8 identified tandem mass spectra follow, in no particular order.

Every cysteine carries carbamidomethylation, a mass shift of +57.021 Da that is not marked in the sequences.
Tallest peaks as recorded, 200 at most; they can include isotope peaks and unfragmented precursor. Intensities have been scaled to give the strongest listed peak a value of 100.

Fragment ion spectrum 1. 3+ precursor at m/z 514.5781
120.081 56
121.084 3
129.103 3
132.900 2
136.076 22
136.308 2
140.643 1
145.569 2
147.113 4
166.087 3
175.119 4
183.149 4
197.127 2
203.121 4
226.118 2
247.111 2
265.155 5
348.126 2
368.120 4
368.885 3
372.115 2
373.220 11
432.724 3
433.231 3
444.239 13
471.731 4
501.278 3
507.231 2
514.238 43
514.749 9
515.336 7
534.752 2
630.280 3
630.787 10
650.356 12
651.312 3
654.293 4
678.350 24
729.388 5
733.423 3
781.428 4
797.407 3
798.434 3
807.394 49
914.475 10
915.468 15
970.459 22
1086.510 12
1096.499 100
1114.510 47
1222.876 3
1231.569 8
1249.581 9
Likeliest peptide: RGVMPHEYGSYFV (confidence 0.99)
Share of listed intensity explained: 63%
Identified fragments: 1096.499 [b10-H2O], 120.081 [F immonium], 807.394 [b7], 1114.510 [b10], 678.350 [b6], 970.459 [b8], 136.076 [Y immonium], 444.239 [b4], 1086.510 [a10], 650.356 [a6], 265.155 [y2], 630.280 [b11-H2O 2+], 121.084 [F immonium 13C]

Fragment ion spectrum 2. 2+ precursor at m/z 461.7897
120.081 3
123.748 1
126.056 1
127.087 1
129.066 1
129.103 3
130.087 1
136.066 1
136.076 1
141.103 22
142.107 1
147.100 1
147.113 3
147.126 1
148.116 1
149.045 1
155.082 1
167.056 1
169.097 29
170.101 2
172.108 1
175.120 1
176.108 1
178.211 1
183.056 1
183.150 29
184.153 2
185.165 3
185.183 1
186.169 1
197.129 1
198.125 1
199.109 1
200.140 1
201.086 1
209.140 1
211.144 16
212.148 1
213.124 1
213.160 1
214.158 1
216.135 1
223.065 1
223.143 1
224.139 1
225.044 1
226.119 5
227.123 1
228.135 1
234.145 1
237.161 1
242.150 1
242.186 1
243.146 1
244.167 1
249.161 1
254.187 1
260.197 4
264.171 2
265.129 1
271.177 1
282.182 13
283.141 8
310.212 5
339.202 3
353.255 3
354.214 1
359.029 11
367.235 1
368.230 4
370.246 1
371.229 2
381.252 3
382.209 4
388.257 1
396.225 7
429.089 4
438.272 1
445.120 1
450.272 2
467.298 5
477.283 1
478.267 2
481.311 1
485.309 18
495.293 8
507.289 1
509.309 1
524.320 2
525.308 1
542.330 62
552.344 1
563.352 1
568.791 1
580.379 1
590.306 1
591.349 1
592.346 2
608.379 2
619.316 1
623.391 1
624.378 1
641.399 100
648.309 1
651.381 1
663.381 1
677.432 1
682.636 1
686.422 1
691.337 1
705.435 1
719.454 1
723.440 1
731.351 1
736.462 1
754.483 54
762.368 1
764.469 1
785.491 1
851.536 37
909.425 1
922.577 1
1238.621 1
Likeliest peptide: APIVGPQLK (confidence 0.99)
Share of listed intensity explained: 88%
Identified fragments: 641.399 [y6], 542.330 [y5], 754.483 [y7], 851.536 [y8], 183.150 [internal PI-CO], 169.097 [b2], 141.103 [a2], 485.309 [y4], 211.144 [internal PI], 282.182 [b3], 283.141 [internal GPQ], 396.225 [internal GPQL], 467.298 [y4-H2O], 226.119 [internal PQ], 310.212 [internal PIV], 260.197 [y2], 382.209 [internal VGPQ], 147.113 [y1], 353.255 [a4], 381.252 [b4], 185.165 [internal IV-CO], 129.103 [y1-H2O], 339.202 [internal PQL], 184.153 [internal PI-CO 13C], 592.346 [internal PIVGPQ], 170.101 [b2 13C], 371.229 [y3-NH3], 264.171 [b3-H2O], 212.148 [internal PI 13C], 624.378 [y6-NH3], 130.087 [y1-NH3], 388.257 [y3], 525.308 [y5-NH3], 142.107 [a2 13C], 213.160 [internal IV], 367.235 [internal PIVG], 254.187 [a3], 438.272 [b5], 663.381 [b7], 370.246 [y3-H2O], 922.577 [parent], 242.186 [y2-H2O], 127.087 [internal GP-CO], 198.125 [internal PQ-CO], 155.082 [internal GP], 227.123 [internal PQ 13C], 242.150 [internal QL], 186.169 [internal IV-CO 13C], 148.116 [y1 13C]

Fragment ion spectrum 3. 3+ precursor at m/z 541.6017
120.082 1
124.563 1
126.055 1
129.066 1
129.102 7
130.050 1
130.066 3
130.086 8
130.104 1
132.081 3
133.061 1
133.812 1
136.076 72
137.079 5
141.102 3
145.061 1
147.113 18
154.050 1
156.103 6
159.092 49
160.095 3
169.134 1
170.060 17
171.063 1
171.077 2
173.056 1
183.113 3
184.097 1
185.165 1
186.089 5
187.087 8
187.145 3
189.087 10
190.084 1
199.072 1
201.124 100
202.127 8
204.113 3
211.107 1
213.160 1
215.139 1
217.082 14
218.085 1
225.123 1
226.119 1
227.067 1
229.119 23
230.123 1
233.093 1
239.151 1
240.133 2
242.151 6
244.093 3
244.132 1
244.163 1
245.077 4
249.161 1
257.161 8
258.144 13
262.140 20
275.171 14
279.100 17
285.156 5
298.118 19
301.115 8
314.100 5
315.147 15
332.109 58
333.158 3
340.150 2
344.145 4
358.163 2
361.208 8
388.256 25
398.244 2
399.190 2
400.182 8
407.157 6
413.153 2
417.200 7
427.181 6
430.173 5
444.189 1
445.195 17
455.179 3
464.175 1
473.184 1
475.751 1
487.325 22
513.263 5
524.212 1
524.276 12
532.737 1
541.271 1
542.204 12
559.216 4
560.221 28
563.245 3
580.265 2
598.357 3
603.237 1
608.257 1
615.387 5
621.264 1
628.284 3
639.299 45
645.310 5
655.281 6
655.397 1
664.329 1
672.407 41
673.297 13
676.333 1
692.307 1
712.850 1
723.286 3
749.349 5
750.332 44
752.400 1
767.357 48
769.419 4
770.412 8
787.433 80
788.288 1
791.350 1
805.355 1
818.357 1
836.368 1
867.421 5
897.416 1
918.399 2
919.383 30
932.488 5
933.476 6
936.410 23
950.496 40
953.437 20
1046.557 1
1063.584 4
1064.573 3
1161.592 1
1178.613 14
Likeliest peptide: DISEDLYDGQVLQK (confidence 0.99)
Share of listed intensity explained: 59%
Identified fragments: 201.124 [a2], 787.433 [y7], 136.076 [Y immonium], 332.109 [internal SED], 672.407 [y6], 950.496 [y8], 560.221 [b5], 388.256 [y3], 229.119 [b2], 487.325 [y4], 147.113 [y1], 445.195 [b4], 279.100 [internal YD], 217.082 [internal SE], 275.171 [y2], 1178.613 [y10], 258.144 [y2-NH3], 189.087 [internal SE-CO], 301.115 [internal DGQ], 400.182 [internal DGQV], 257.161 [y2-H2O], 202.127 [a2 13C], 130.086 [y1-NH3], 770.412 [y7-NH3], 129.102 [y1-H2O], 417.200 [a4], 427.181 [b4-H2O], 933.476 [y8-NH3], 242.151 [internal LQ], 615.387 [y5], 314.100 [internal SED-H2O], 285.156 [internal GQV], 186.089 [internal GQ], 137.079 [Y immonium 13C], 932.488 [y8-H2O], 769.419 [y7-H2O], 1063.584 [y9], 245.077 [internal ED], 598.357 [y5-NH3], 358.163 [internal EDL], 398.244 [internal GQVL], 340.150 [internal EDL-H2O], 199.072 [internal SE-H2O], 230.123 [b2 13C], 227.067 [internal ED-H2O], 475.751 [y8 2+], 464.175 [internal YDGQ], 818.357 [b7-H2O], 836.368 [b7], 173.056 [internal DG], 1046.557 [y9-NH3], 244.163 [y4 2+], 213.160 [internal VL], 218.085 [internal SE 13C], 185.165 [internal VL-CO], 211.107 [b2-H2O], 145.061 [internal DG-CO]

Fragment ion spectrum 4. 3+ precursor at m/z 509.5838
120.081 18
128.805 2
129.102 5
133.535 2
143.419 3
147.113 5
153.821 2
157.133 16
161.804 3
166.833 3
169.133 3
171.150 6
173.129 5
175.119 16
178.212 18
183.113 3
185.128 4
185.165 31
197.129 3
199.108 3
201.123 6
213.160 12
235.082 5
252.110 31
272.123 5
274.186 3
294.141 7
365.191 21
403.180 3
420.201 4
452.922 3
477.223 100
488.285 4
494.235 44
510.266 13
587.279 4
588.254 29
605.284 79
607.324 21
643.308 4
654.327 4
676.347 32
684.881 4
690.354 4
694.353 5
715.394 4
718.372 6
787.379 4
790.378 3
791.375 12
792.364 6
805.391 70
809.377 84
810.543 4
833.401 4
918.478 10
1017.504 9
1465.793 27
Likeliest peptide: NHIELSDLQGNMR (confidence 0.99)
Share of listed intensity explained: 61%
Identified fragments: 477.223 [y4], 809.377 [b7], 605.284 [y5], 494.235 [b4], 676.347 [b6-H2O], 252.110 [b2], 588.254 [y5-NH3], 365.191 [b3], 607.324 [b5], 175.119 [y1], 791.375 [b7-H2O], 792.364 [b7-NH3], 718.372 [y6], 201.123 [internal LS], 235.082 [b2-NH3], 694.353 [b6], 173.129 [internal LS-CO], 420.201 [y3], 833.401 [y7], 403.180 [y3-NH3], 183.113 [internal LS-H2O]

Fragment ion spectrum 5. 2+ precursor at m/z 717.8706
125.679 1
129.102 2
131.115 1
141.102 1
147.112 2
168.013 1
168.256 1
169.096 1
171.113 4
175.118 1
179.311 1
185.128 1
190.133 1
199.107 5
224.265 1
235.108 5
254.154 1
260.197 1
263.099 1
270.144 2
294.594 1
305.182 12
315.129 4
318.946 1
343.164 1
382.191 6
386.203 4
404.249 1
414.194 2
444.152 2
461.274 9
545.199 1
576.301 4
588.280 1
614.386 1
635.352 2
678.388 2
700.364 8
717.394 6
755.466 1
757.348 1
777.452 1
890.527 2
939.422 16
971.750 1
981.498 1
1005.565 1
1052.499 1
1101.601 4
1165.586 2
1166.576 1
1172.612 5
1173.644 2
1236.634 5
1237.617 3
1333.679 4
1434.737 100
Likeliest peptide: TPACDLVSM[Oxidation]LALK (confidence 0.90)
Share of listed intensity explained: 55%
Identified fragments: 1434.737 [parent], 199.107 [b2], 1236.634 [y11], 171.113 [a2], 1333.679 [y12], 1101.601 [y10-CH4SO], 147.112 [y1], 1165.586 [y10], 678.388 [y6], 270.144 [b3], 890.527 [y8], 129.102 [y1-H2O], 260.197 [y2], 545.199 [b5], 777.452 [y7], 1005.565 [y9], 757.348 [b7], 614.386 [y6-CH4SO]

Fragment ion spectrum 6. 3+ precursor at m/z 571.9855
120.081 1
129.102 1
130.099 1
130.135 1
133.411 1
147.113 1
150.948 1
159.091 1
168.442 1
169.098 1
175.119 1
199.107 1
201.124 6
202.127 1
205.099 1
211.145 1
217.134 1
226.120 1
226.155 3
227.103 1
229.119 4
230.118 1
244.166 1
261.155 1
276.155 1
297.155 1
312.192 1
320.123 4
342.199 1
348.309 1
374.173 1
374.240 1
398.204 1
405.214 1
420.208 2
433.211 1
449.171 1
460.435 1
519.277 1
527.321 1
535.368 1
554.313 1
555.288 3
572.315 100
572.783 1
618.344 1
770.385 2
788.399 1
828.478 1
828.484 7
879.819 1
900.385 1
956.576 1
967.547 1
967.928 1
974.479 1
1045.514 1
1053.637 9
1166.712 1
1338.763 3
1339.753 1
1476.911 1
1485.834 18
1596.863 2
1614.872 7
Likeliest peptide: VEFGDLPKPIVVGSEK (confidence 0.99)
Share of listed intensity explained: 39%
Identified fragments: 1485.834 [y14], 1053.637 [y10], 828.484 [y8], 1614.872 [y15], 201.124 [a2], 229.119 [b2], 320.123 [internal FGD], 226.155 [internal PK], 1338.763 [y13], 1596.863 [y15-H2O], 420.208 [y4], 519.277 [y5], 129.102 [y1-H2O], 405.214 [a4], 1166.712 [y11], 120.081 [F immonium], 618.344 [y6], 147.113 [y1], 527.321 [y10 2+], 202.127 [a2 13C], 956.576 [y9], 276.155 [y2], 205.099 [internal FG], 433.211 [b4], 211.145 [internal LP]

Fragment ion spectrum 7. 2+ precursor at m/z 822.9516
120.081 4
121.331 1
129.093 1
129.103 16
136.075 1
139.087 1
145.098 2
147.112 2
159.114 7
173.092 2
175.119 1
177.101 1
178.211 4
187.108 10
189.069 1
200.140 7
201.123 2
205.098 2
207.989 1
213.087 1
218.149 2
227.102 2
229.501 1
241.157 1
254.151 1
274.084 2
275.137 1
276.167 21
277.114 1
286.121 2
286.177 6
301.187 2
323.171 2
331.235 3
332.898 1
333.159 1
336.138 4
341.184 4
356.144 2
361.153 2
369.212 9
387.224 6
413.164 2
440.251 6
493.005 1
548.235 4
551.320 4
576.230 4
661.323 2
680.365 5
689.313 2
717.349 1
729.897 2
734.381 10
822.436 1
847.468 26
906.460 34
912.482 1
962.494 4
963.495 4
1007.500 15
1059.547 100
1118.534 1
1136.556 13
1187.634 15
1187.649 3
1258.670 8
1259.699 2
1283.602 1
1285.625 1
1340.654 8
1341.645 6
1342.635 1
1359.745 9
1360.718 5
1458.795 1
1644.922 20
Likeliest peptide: SVVTAKPDIPVFDTR (confidence 0.99)
Share of listed intensity explained: 54%
Identified fragments: 1059.547 [y9], 847.468 [y7], 276.167 [y2], 734.381 [y6], 187.108 [b2], 369.212 [b4-H2O], 1258.670 [y11], 200.140 [internal AK], 159.114 [a2], 440.251 [b5-H2O], 387.224 [b4], 286.177 [b3], 680.365 [y12 2+], 963.495 [y8 13C], 341.184 [internal KPD], 120.081 [F immonium], 962.494 [y8], 1187.649 [y10], 145.098 [internal TA-CO], 173.092 [internal TA], 201.123 [internal VT], 301.187 [internal TAK], 729.897 [y13 2+], 1458.795 [y13], 213.087 [internal PD], 717.349 [y6-NH3], 175.119 [y1]

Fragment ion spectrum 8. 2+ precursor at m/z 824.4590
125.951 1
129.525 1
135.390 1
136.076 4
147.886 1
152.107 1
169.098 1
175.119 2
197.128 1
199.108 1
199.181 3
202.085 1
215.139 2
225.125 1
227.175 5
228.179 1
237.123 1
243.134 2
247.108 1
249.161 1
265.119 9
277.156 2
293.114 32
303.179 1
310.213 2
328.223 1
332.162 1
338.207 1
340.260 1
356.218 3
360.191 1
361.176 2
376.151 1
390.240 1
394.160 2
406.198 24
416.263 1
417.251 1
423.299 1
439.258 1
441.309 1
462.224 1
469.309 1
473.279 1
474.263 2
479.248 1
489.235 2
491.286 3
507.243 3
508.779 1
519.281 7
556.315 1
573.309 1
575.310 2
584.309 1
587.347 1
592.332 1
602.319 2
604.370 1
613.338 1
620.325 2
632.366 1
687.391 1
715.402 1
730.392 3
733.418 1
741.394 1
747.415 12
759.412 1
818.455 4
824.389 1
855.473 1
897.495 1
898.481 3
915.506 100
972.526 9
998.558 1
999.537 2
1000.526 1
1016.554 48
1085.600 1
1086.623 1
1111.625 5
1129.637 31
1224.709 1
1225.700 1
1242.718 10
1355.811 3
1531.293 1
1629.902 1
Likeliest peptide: YELLLTPAPSFLQR (confidence 0.99)
Share of listed intensity explained: 88%
Identified fragments: 915.506 [y8], 1016.554 [y9], 293.114 [b2], 1129.637 [y10], 406.198 [b3], 747.415 [y6], 1242.718 [y11], 265.119 [a2], 519.281 [b4], 227.175 [internal LL], 1111.625 [y10-H2O], 136.076 [Y immonium], 818.455 [y7], 1355.811 [y12], 356.218 [internal ELL], 898.481 [y8-NH3], 491.286 [a4], 199.181 [internal LL-CO], 730.392 [y6-NH3], 243.134 [internal EL], 175.119 [y1], 215.139 [internal LT], 310.213 [internal LLT-H2O], 604.370 [a5], 338.207 [internal ELL-H2O], 441.309 [internal LLLT], 340.260 [internal LLL], 328.223 [internal LLT], 715.402 [b6-H2O], 416.263 [y3], 1224.709 [y11-H2O], 998.558 [b9], 613.338 [internal PAPSFL], 733.418 [b6], 897.495 [y8-H2O], 508.779 [y9 2+], 556.315 [y10-H2O 2+], 332.162 [internal PSF], 199.108 [internal TP], 169.098 [internal PA], 228.179 [internal LL 13C], 303.179 [y2], 632.366 [b5], 225.125 [internal EL-H2O], 197.128 [internal LT-H2O]

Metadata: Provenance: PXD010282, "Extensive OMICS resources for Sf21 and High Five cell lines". Species listed for the study: Spodoptera frugiperda and Trichoplusia ni. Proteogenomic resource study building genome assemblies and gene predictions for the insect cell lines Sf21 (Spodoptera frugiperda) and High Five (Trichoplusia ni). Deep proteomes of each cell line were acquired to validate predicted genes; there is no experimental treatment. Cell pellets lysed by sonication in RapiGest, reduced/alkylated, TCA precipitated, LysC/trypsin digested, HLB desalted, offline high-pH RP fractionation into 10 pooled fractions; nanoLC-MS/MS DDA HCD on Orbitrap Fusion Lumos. Digestion of the proteins employed trypsin. Charge deconvolution was applied to those fragments whose charge was readable.